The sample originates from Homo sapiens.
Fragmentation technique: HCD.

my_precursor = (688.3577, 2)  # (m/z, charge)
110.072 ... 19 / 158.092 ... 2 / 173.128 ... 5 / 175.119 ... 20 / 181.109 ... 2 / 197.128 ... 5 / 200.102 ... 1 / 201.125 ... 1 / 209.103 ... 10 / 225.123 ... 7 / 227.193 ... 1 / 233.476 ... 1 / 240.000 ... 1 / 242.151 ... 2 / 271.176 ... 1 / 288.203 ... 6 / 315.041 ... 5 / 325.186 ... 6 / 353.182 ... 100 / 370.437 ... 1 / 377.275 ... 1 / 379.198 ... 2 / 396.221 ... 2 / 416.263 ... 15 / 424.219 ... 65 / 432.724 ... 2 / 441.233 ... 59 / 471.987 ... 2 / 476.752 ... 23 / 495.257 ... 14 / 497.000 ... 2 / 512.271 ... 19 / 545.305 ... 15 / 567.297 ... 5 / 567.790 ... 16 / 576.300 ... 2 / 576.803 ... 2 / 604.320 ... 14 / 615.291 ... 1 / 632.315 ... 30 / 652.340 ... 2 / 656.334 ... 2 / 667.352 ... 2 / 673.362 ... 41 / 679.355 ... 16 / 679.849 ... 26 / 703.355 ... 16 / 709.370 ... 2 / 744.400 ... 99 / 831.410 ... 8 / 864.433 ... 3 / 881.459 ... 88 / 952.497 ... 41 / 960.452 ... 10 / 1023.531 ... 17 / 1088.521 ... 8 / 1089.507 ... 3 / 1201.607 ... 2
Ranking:
1) (-17.03)-QLQAAHAQEQIR	0.99
Mods: cyclisation to pyroglutamate on the N-terminus
Intensity explained: 96%
Protein's organism: Homo sapiens
Measured neutral mass: 1374.701 Da
Residues whose order the peaks leave open: Q1-L2
Ion assignments:
110.072	Imm-H
158.092	y1-NH3
175.119	y1
181.109	AH-CO internal
197.128	a2
200.102	QA internal
209.103	AH internal
225.123	b2
242.151	LQ internal
271.176	y2-NH3
288.203	y2
325.186	a3
353.182	b3
396.221	a4
416.263	y3
424.219	b4
432.724	y7-NH3++
441.233	y7++
476.752	y8++
495.257	b5
512.271	y9++
545.305	y4
567.297	y10-H2O++
567.790	y10-NH3++
576.300	y10++
576.803	y10++ iso1
604.320	a6
615.291	b6-NH3
632.315	b6
656.334	y5-NH3
673.362	y5
679.355	p-H2O++
679.849	p-NH3++
703.355	b7
744.400	y6
831.410	b8
864.433	y7-NH3
881.459	y7
952.497	y8
960.452	b9
1023.531	y9
1088.521	b10
1201.607	b11